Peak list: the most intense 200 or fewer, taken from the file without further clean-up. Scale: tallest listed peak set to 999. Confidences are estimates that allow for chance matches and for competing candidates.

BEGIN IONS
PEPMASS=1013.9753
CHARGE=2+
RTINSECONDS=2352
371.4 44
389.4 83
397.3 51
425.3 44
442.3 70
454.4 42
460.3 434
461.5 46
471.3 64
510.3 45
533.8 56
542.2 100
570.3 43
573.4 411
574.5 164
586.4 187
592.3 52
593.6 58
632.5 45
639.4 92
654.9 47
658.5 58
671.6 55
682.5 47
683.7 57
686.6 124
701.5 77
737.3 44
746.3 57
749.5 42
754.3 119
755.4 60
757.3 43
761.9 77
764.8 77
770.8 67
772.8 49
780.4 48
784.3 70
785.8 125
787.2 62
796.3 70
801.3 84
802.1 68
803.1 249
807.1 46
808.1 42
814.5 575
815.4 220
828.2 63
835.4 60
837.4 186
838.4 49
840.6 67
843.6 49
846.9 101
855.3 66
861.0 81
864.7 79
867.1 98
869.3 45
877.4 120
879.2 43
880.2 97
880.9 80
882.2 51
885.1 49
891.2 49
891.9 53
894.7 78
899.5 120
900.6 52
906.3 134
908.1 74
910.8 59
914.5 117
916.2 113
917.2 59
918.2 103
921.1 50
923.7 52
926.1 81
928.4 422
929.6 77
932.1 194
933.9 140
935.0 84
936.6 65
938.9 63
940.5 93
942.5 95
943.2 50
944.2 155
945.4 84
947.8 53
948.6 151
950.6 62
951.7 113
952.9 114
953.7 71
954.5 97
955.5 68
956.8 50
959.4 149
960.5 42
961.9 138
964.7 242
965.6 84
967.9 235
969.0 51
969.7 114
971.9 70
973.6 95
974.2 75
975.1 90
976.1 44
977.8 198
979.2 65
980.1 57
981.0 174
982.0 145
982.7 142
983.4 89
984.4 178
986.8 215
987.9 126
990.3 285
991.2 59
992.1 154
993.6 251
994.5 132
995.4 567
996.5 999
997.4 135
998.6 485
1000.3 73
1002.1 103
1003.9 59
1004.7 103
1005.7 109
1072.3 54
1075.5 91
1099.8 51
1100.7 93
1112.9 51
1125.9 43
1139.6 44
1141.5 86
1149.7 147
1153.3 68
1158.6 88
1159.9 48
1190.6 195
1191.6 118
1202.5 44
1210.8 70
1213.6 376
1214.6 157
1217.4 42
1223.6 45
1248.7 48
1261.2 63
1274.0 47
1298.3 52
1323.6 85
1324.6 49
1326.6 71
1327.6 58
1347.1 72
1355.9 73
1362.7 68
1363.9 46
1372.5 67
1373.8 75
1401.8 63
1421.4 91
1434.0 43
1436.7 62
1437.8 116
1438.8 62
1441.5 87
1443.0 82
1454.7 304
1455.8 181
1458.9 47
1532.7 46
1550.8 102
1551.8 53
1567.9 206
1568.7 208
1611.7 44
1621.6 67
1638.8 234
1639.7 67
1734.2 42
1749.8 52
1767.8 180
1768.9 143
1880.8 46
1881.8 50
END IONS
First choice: LDNSRDLNM[Oxidation]DC[Trioxidation]IIAEIK, high
PTMs: oxidation on M9 and trioxidation on C11
Formula: C81H139N23O33S2
Monoisotopic mass: 2025.9347 Da
Intensity explained: 27%
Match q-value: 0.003
Neutral mass: 2025.936 Da
Order taken from the database: L1-R5, I16-K17
Explained peaks: y(3)-18 371.4; y(3) 389.4; y(4)-18 442.3; y(4) 460.3; y(4) iso1 461.5; y(5) 573.4; y(5) iso1 574.5; b(5) 586.4; y(6) 686.6; b(6) 701.5; b(7) 814.5; b(7) iso1 815.4; b(8) 928.4; b(8) iso1 929.6; b(9) 1075.5; b(10) 1190.6; b(10) iso1 1191.6; y(10) 1213.6; y(10) iso1 1214.6; b(11)-18 1323.6; y(11) 1326.6; y(11) iso1 1327.6; b(12)-18 1436.7; b(12) 1454.7; b(12) iso1 1455.8; b(13)-17 1550.8; b(13)-17 iso1 1551.8; b(13) 1567.9; b(13) iso1 1568.7; b(14) 1638.8; b(14) iso1 1639.7; b(15)-18 1749.8; b(15) 1767.8; b(15) iso1 1768.9

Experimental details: The biological material was derived from Homo sapiens. The study asks how ATAD5, a PCNA unloader, limits R-loops at transcription-replication conflicts. Strep-tagged ATAD5 was pulled down from nuclear extracts of transfected HEK293T cells and compared with mock pull-downs to identify interacting proteins such as RNA helicases. HEK293T nuclear extracts, Strep-Tactin pull-down of Strep-tagII-ATAD5, desthiobiotin elution, SDS-PAGE, in-gel trypsin digestion; EASY-nLC 1200 with PepMap C18 column, Orbitrap Fusion Lumos MS/MS. Recorded for this sample: strain: HEK293T; material: nuclear extract; extract: Strep-Tactin pull-down. Digestion protease: trypsin. Fragmentation: CID; instrument: Orbitrap Fusion Lumos. Fragment tolerance: 0.5 m/z.